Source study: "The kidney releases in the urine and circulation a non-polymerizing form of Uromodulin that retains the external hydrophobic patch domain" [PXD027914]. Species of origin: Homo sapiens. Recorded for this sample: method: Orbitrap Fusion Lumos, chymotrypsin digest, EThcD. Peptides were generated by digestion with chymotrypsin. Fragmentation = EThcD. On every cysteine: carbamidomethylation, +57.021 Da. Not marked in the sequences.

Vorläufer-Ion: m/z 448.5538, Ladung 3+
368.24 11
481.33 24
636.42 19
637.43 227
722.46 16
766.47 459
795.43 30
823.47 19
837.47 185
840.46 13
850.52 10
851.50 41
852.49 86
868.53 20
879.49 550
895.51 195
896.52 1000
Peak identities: no ion series assigned
Interpretation: SRHPAENGKSNF
Estimated confidence: 0.60
Observed mass: 1342.640 Da